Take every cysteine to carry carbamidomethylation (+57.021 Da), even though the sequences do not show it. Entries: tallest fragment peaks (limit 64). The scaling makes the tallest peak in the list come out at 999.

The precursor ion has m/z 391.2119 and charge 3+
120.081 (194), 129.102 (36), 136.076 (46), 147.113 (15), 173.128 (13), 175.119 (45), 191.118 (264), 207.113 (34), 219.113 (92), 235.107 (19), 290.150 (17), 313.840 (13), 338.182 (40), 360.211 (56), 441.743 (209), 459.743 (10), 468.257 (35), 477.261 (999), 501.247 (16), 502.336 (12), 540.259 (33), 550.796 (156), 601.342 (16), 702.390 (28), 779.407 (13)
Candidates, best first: {"AFAYTSSLRR": "secure, 99%"}
PTMs: none | Error: -0.6 ppm | Explained intensity: 92% | Backbone bonds with an ion: 5 of 9 | Measured neutral mass: 1170.614 Da | Order not shown by the fragments: T5-R9
Peaks accounted for: 120.081: imm(F), 136.076: imm(Y), 175.119: y1, 191.118: a2, 207.113: int AY-CO, 219.113: b2, 235.107: int AY, 290.150: b3, 360.211: y6(2+), 441.743: y7(2+), 468.257: y8-H2O(2+), 477.261: y8(2+), 550.796: y9(2+), 601.342: y5-NH3, 702.390: y6-NH3

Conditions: Sample conditions: run type: standard. Fragmentation used: HCD. Origin: chemical peptide synthesis.